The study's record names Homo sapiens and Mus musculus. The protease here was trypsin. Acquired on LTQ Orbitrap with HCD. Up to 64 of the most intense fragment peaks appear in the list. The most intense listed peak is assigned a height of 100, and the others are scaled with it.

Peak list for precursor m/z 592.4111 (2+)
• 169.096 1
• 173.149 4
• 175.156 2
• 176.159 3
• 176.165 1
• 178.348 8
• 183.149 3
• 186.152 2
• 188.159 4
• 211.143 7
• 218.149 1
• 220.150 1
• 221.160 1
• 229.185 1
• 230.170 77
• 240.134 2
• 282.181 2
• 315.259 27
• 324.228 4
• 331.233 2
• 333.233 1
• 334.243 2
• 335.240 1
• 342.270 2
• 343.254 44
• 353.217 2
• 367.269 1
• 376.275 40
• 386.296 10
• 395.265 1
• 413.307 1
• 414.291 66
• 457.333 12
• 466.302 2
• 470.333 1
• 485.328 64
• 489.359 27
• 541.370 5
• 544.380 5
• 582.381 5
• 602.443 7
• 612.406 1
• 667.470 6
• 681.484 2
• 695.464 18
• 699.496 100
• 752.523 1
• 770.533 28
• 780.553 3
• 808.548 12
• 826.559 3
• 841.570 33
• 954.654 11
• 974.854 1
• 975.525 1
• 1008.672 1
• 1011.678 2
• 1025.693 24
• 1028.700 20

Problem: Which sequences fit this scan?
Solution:
  [TMT6plex]-LAAPLLK[TMT6plex], secure

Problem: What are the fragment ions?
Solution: 376.275: y1+; 489.359: y2+; 602.443: y3+; 699.496: y4+; 770.533: y5+; 841.570: y6+; 343.254: b1+; 414.291: b2+; 485.328: b3+; 582.381: b4+; 695.464: b5+; 808.548: b6+; 681.484: y4-H2O+; 315.259: a1+; 386.296: a2+; 457.333: a3+; 667.470: a5+; 780.553: a6+; 169.096: internal-AP; 183.149: internal-PL-CO; 211.143: internal-PL; 240.134: internal-AAP; 282.181: internal-APL; 324.228: internal-PLL; 353.217: internal-AAPL; 395.265: internal-APLL; 230.170: intact tag